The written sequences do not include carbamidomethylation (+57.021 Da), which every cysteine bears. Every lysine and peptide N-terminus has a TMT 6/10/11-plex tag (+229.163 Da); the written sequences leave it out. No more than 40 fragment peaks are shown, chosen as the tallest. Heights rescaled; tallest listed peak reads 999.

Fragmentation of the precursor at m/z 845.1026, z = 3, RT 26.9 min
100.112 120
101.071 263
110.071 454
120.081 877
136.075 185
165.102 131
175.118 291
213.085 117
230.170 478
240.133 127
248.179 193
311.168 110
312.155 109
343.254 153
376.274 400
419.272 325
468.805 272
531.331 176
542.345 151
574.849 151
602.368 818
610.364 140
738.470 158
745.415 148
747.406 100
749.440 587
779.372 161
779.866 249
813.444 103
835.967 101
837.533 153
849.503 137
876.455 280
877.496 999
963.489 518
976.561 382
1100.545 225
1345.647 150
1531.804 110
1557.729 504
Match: LTSAFQVPDGSTHSMQTVLER (0.99)
Chemical formula: C106[13C]4H178N29[15N]O36S
Theoretical neutral mass: 2532.2845 Da
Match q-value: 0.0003
Measured neutral mass: 2532.286 Da
Stretches of unproven order: T2-S3, P8-D9, G10-T12, Q16-E20
Peak identities:
mz,ion
101.071,imm Q
110.071,imm H
120.081,imm F
175.118,y1+
213.085,int(PD)
230.170,intact tag
312.155,int(VPD)
343.254,b1+
531.331,b3+
602.368,b4+
745.415,y6+
749.440,b5+
779.372,y14++
849.503,a6+
876.455,y7+
877.496,b6+
963.489,y8+
976.561,b7+
1100.545,y9+
1345.647,y12+
1557.729,y14+

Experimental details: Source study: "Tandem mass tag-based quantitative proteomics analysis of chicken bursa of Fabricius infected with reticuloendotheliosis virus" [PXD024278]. Sample organism: Gallus gallus. Conditions of this sample: strain: specific-pathogen-free chicken; material: bursa of Fabricius; fraction: 5. Digestion of the proteins employed trypsin. Instrument: Q Exactive Plus, HCD.